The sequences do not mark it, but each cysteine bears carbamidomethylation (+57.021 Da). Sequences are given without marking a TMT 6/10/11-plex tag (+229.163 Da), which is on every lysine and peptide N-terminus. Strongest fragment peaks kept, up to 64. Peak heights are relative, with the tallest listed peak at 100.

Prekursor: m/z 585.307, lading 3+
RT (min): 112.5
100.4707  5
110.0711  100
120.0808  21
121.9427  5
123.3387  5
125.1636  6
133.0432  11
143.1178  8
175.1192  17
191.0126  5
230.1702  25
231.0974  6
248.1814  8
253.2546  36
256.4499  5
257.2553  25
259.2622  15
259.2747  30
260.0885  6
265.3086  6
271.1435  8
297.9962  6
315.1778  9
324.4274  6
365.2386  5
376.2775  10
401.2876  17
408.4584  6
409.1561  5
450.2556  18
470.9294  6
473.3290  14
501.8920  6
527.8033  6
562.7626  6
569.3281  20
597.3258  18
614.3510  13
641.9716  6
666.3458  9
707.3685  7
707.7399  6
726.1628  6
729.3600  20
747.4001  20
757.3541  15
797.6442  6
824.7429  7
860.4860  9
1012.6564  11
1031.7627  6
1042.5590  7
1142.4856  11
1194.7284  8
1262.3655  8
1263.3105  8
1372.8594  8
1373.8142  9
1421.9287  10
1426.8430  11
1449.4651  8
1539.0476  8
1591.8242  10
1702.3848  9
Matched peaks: 175.1192 = y1 +R; 401.2876 = y3 +LL; 747.4001 = y7; 860.4860 = y8 +L; 450.2556 = b2 +YG; 597.3258 = b3 +F; 757.3541 = b4 +C; 365.2386 = a1; 569.3281 = a3; 729.3600 = a4; 260.0885 = internal SGD; 110.0711 = imm. H; 120.0808 = imm. F; 133.0432 = imm. C(cam); 230.1702 = cleaved tag
Candidates, best first:
- YGFCHLSSGDLLR (confidence 0.90)
Modified residues: only the fixed ones
From protein: adenylate kinase (MGAL_10B065799, A0A8B6BEU5)
Protein positions: 918-930
Species: Mytilus galloprovincialis
Precursor neutral mass: 1752.899 Da
Residues whose order the peaks leave open: Y1-G2, S7-D10

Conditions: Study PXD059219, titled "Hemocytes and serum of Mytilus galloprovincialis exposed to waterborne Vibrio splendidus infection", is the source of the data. The biological source of the sample is Mytilus galloprovincialis. Recorded for this sample: run type: fraction series; material: hemocytes; tmt mix: 5 control and 5 Vibrio splendidus infected pools; fraction: high pH fraction 6. The digest was prepared with trypsin. The instrument in this experiment was LTQ Orbitrap Elite.